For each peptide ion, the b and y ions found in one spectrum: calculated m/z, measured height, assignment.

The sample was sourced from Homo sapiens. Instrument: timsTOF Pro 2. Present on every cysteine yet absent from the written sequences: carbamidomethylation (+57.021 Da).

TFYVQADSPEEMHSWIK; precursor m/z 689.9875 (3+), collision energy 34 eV
* 249.12|15 b2
* 446.28|56 y3
* 511.26|32 b4
* 533.31|37 y4
* 578.78|100 y9(2+)
* 622.29|59 y10(2+)
* 670.37|65 y5
* 715.32|51 y12(2+)
* 779.35|47 y13(2+)
* 801.41|40 y6
* 910.42|78 y15(2+)
* 1059.49|10 y8
* 1156.55|61 y9
* 1243.58|44 y10
* 1358.60|18 y11

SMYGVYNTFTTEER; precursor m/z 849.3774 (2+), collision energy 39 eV
* 433.20|67 y3
* 439.16|72 b4
* 534.25|83 y4
* 538.23|78 b5
* 635.30|87 y5
* 701.30|100 b6
* 782.37|57 y6
* 883.42|13 y7
* 997.46|72 y8
* 1160.52|67 y9
* 1316.61|76 y11

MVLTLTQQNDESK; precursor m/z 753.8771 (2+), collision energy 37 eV
* 344.20|48 b3
* 363.19|72 y3
* 445.25|100 b4
* 478.21|31 y4
* 592.26|45 y5
* 659.38|42 b6
* 720.32|36 y6
* 848.37|23 y7
* 949.42|92 y8
* 1062.51|56 y9
* 1163.55|73 y10
* 1276.64|17 y11
* 1375.71|15 y12

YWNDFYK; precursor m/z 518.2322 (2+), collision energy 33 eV
* 310.18|52 y2
* 457.24|100 y3
* 572.27|84 y4
* 686.31|91 y5
* 872.39|56 y6

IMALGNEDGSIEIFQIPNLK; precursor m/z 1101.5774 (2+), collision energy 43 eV
* 316.17|44 b3
* 429.25|58 b4
* 471.29|100 y4
* 486.27|39 b5
* 584.38|47 y5
* 712.44|34 y6
* 729.36|35 b7
* 844.39|77 b8
* 859.50|38 y7
* 972.59|40 y8
* 988.44|35 b10
* 1101.63|8 y9
* 1214.71|53 y10
* 1230.57|26 b12
* 1301.75|9 y11
* 1343.65|28 b13
* 1602.84|26 y14
* 1618.78|9 b15

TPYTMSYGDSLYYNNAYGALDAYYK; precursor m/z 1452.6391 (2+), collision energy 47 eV
* 310.18|66 y2
* 594.26|94 b5
* 659.30|100 y5
* 1379.58|96 b12
* 1525.70|38 y13

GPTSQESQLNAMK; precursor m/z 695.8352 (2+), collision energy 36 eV
* 256.13|45 b3
* 278.15|82 y2
* 343.16|58 b4
* 349.19|45 y3
* 463.23|69 y4
* 576.32|48 y5
* 687.29|42 b7
* 704.38|70 y6
* 791.41|67 y7
* 815.35|21 b8
* 920.45|100 y8
* 1042.48|38 b10
* 1048.51|50 y9
* 1113.52|41 b11
* 1135.54|31 y10
* 1236.59|38 y11

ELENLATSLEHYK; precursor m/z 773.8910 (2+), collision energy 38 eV
* 243.13|69 b2
* 310.18|41 y2
* 372.18|69 b3
* 447.24|44 y3
* 486.22|85 b4
* 576.28|17 y4
* 599.30|56 b5
* 670.34|47 b6
* 689.36|9 y5
* 776.39|96 y6
* 877.44|57 y7
* 948.48|100 y8
* 971.50|46 b9
* 1061.56|48 y9
* 1175.61|52 y10
* 1304.65|28 y11

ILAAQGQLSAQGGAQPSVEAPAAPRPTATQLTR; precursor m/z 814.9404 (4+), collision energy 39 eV
* 298.21|39 b3
* 497.31|23 b5
* 554.33|25 b6
* 606.35|54 y11(2+)
* 682.39|35 b7
* 689.39|7 y6
* 690.39|48 y13(2+)
* 725.91|58 y14(2+)
* 790.43|38 y15(2+)
* 790.44|53 y7
* 795.47|39 b8
* 839.97|27 y16(2+)
* 882.50|50 b9
* 883.48|44 y17(2+)
* 932.01|100 y18(2+)
* 953.54|17 b10
* 996.04|79 y19(2+)
* 1031.56|41 y20(2+)
* 1060.07|42 y21(2+)
* 1081.60|29 b11
* 1088.58|54 y22(2+)
* 1138.62|31 b12
* 1185.63|27 b25(2+)
* 1195.64|7 b13
* 1266.68|35 b14
* 1394.74|21 b15

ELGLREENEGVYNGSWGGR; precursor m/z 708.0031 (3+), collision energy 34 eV
* 232.14|35 y2
* 448.70|27 y8(2+)
* 475.24|41 y4
* 526.75|100 y10(2+)
* 535.76|35 b9(2+)
* 562.27|58 y5
* 564.27|14 b10(2+)
* 569.34|38 b5
* 619.29|61 y6
* 698.38|25 b6
* 733.34|26 y7
* 752.36|48 b13(2+)
* 827.43|26 b7
* 855.38|25 y15(2+)
* 896.40|70 y8
* 940.44|86 y17(2+)
* 941.47|22 b8
* 995.47|57 y9
* 1052.49|29 y10
* 1070.51|12 b9
* 1127.53|43 b10
* 1226.60|17 b11
* 1389.66|5 b12

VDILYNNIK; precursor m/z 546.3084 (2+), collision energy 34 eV
* 215.10|100 b2
* 260.20|56 y2
* 328.19|60 b3
* 374.24|41 y3
* 488.28|57 y4
* 651.35|74 y5
* 764.43|92 y6
* 877.51|29 y7
* 992.54|44 y8